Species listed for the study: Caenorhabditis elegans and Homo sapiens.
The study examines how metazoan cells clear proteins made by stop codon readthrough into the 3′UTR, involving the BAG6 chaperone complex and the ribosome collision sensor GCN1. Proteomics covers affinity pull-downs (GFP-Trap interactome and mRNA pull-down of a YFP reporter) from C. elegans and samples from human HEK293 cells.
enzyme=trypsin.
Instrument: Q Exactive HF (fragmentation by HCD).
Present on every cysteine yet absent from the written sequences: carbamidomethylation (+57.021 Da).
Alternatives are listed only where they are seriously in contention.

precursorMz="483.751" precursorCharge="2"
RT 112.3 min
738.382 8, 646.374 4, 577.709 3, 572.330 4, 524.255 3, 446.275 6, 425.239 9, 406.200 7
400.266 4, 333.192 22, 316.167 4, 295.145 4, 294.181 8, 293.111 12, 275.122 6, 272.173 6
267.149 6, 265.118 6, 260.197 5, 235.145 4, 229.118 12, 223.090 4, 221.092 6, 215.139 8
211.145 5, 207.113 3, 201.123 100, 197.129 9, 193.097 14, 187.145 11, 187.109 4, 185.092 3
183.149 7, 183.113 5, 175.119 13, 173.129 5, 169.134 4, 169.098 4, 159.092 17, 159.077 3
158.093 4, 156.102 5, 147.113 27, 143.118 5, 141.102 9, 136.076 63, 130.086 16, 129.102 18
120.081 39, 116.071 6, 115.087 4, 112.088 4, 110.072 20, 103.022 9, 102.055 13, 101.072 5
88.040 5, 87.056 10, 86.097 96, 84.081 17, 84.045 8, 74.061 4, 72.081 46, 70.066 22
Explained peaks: {"147.113": "y1 +K", "333.192": "y2 +W", "446.275": "y3 +L", "738.382": "y5 +EY", "229.118": "b2 +DI", "129.102": "y1-H2O", "130.086": "y1-NH3", "316.167": "y2-NH3", "88.040": "a1", "201.123": "a2", "265.118": "int(EY-CO)", "293.111": "int(EY)", "406.200": "int(IEY)", "84.045": "imm E-H2O", "84.081": "imm K-NH3", "86.097": "imm L/I", "102.055": "imm E", "136.076": "imm Y", "159.092": "imm W"}
Interpretation: DIEYLWK
Confidence: 0.80
Not ruled out: DLEYLWK 0.05
Measured neutral mass: 965.487 Da